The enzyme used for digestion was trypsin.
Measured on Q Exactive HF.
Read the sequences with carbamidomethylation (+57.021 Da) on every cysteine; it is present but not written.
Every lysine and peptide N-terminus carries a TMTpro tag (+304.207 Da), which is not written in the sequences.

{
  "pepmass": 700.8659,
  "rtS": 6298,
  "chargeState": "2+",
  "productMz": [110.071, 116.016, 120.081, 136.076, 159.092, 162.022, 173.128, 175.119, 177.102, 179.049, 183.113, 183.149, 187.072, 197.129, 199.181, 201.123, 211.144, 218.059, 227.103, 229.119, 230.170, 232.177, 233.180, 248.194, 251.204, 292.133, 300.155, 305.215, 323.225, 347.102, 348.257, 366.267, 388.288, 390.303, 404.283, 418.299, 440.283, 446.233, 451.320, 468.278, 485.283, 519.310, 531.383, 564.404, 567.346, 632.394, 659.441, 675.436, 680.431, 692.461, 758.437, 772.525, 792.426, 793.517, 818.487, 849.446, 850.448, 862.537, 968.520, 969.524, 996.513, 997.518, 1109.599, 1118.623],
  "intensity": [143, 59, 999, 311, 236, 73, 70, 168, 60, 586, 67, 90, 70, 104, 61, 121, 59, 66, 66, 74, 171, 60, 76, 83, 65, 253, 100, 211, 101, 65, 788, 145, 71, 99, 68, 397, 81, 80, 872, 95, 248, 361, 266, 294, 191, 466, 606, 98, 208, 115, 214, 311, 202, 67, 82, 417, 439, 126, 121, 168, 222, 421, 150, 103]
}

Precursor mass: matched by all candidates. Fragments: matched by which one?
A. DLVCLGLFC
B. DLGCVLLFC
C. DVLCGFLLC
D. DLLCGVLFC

C fits best. b and y ions with a match: 3 for A, 2 for B, 8 for C and 1 for D.

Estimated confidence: 0.95
Annotation:
mz,ion
179.049,y_1
292.133,y_2
519.310,b_2
632.394,b_3
792.426,b_4
849.446,b_5
996.513,b_6
1109.599,b_7
968.520,a_6
120.081,immonium F
305.215,intact tag
850.448,b_5 M+1